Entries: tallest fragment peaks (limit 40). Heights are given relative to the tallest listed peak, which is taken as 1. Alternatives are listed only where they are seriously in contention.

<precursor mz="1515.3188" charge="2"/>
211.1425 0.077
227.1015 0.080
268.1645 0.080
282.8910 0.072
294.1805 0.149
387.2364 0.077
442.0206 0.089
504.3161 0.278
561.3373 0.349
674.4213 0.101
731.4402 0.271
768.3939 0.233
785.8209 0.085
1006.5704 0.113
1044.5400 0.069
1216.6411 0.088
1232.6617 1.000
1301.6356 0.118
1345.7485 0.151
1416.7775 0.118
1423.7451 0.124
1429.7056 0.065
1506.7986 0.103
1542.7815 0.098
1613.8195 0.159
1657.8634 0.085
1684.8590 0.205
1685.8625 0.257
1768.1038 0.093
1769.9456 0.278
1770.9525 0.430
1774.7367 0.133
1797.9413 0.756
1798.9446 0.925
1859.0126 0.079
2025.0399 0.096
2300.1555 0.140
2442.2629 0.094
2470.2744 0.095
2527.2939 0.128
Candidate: LAPSRQDIYQEQLAAIPEFQGLGPLFK (probable, 90%)
Modified residues: none
Molecular formula: C140H217N35O40
Error: +6.9 ppm
Bond coverage: 14 of 26
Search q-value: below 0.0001
Source protein: Coatomer subunit gamma (COPG2, A0A671Z1E9)
Location: 605-631
Organism: Sparus aurata
Measured neutral mass: 3028.623 Da
Order not fixed by the main ion series: L1-D7, I8-Y9, Q10-E11, P17-E18, F19-Q20, P24-L25, F26-K27
Explained peaks:
ion	m/z
int IP	211.1425
int PE	227.1015
int LGP	268.1645
y2	294.1805
y4	504.3161
y5	561.3373
y6	674.4213
y7	731.4402
b7	768.3939
y9	1006.5704
b9	1044.5400
y11	1232.6617
b11	1301.6356
y12	1345.7485
y13	1416.7775
b12	1429.7056
precursor-NH3 2+	1506.7986
b13	1542.7815
b14	1613.8195
b15	1684.8590
b15 M+1	1685.8625
a16	1769.9456
a16 M+1	1770.9525
b16	1797.9413
b16 M+1	1798.9446

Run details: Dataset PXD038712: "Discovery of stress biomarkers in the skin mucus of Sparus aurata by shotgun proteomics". Organism(s): Sparus aurata. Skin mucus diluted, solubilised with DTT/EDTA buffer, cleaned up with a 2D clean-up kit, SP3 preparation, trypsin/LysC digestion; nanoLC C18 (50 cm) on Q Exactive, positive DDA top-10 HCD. The sample: material: skin mucus; treatment: hypoxia. Proteolysis was carried out with trypsin. Instrument: Q Exactive.